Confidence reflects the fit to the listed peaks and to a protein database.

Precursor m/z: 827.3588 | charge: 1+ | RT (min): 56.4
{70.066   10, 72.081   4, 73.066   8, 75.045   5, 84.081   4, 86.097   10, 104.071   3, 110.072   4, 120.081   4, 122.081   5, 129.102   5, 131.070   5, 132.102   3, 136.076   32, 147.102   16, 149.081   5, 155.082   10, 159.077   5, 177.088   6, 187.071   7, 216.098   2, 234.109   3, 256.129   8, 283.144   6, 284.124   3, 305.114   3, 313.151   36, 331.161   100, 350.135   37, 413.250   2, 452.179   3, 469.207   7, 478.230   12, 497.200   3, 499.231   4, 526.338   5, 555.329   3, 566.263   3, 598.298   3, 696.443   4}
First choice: GEYFPGTG
Confidence: 0.99
Modified residues: none
Elemental formula: C38H50N8O13
Monoisotopic mass: 826.3497 Da
Backbone bonds with an ion: 5 of 7
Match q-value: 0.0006
Observed mass: 826.352 Da
Residues whose order the peaks leave open: G1-E2, T7-G8
Peak identities:
- y2 +TG, 177.088
- y3 +G, 234.109
- y4 +P, 331.161
- y5 +F, 478.230
- b2 +GE, 187.071
- b3 +Y, 350.135
- b4 +F, 497.200
- y3-H2O, 216.098
- y4-H2O, 313.151
- a2, 159.077
- a4, 469.207
- internal PG, 155.082
- internal PGT, 256.129
- immonium P, 70.066
- immonium F, 120.081
- immonium Y, 136.076

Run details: Sample organism: Homo sapiens. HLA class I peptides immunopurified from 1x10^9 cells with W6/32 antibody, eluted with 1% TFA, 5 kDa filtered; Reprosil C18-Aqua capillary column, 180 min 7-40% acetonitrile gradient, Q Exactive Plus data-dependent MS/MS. Sample conditions: strain: HMy2.C1R transfected with HLA-B*40:02; material: B lymphoblastoid cells; extract: HLA class I-bound peptides (W6/32 immunoaffinity, acid elution). Protease: none. Precursors were fragmented using HCD.